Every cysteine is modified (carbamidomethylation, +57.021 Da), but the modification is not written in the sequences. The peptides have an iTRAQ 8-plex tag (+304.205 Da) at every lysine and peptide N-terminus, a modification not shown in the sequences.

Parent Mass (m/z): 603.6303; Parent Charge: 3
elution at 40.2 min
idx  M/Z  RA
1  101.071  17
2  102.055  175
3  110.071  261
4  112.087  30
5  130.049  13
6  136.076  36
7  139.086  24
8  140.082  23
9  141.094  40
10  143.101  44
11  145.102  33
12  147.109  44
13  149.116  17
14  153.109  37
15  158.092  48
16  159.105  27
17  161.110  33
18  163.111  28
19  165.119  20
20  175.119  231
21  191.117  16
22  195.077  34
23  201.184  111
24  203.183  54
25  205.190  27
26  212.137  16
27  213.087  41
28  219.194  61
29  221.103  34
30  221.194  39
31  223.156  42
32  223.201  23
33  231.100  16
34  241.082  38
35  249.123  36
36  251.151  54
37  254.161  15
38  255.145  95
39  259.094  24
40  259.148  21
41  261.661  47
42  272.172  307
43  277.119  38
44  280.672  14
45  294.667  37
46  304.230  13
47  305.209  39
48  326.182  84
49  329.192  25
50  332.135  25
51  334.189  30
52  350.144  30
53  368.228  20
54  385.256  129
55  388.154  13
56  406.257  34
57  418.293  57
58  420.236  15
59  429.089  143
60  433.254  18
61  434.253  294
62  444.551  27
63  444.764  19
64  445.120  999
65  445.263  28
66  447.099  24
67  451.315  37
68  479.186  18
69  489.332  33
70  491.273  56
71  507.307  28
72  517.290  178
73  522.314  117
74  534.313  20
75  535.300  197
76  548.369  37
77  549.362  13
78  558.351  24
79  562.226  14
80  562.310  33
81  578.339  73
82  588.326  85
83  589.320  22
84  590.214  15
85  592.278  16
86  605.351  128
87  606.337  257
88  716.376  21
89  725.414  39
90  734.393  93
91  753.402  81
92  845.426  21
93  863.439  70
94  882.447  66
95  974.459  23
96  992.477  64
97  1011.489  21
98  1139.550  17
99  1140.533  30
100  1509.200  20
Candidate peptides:
* ETAFEEEM[Oxidation]HLPR (prob. 0.99)
Calculated monoisotopic mass: 1807.8718 Da; Precursor error: -1.5 ppm; Intensity explained: 55%; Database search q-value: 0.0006; Precursor neutral mass: 1807.869 Da; Residues whose order the peaks leave open: none
Fragment matches: 102.055 is Imm-E; 110.071 is Imm-H; 112.087 is Imm-R-NH3; 158.092 is y1-NH3; 175.119 is y1; 223.156 is HL-CO internal; 231.100 is EE-CO internal; 241.082 is EE-H2O internal; 249.123 is FE-CO internal; 251.151 is HL internal; 254.161 is y2-H2O; 255.145 is y2-NH3; 259.094 is EE internal; 261.661 is y4^2; 272.172 is y2; 277.119 is FE internal; 305.209 is cleaved tag; 368.228 is y3-NH3; 385.256 is y3; 406.257 is a1; 434.253 is b1; 507.307 is a2; 517.290 is b2-H2O; 522.314 is y4; 535.300 is b2; 578.339 is a3; 588.326 is b3-H2O; 589.320 is b3-H2O+i; 605.351 is y5-CH4SO; 606.337 is b3; 725.414 is a4; 734.393 is y6-CH4SO; 753.402 is b4; 863.439 is y7-CH4SO; 882.447 is b5; 992.477 is y8-CH4SO; 1011.489 is b6; 1139.550 is y9-CH4SO; 1140.533 is b7

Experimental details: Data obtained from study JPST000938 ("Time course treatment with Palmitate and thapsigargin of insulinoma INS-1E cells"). Sample source (organism): Rattus rattus. Sample conditions: material: INS-1E insulinoma cells; strain: INS-1E. Digestion of the proteins employed trypsin. Tandem mass spectra were obtained on LTQ Orbitrap Velos by means of HCD fragmentation.